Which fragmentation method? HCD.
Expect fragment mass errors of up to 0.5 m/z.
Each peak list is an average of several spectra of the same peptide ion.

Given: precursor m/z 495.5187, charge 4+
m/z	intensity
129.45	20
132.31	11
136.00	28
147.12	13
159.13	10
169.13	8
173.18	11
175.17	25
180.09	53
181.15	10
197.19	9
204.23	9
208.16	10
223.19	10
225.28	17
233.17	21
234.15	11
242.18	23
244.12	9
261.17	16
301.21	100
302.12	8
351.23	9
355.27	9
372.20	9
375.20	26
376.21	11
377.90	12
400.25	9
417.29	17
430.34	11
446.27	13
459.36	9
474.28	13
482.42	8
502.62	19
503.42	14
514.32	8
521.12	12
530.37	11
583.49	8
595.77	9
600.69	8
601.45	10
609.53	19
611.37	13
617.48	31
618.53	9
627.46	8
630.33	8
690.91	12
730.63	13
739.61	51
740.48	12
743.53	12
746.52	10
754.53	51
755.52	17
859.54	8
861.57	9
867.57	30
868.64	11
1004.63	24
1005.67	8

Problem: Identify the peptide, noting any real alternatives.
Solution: LQIM[Oxidation]PYNVHIHSLIER (confidence 99%)

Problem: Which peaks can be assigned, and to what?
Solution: {"Y immonium": 136.00, "y1+": 175.17, "b2+": 242.18, "b3+": 355.27, "y6++": 377.90, "y3-NH3+": 400.25, "y3+": 417.29, "y4+": 530.37, "y10++": 609.53, "y5+": 617.48, "y5+ 13C": 618.53, "y11++": 690.91, "y12++": 739.61, "y6+": 754.53, "y6+ 13C": 755.52, "b7-NH3+": 859.54, "y7+": 867.57, "y7+ 13C": 868.64, "y8+": 1004.63, "y8+ 13C": 1005.67}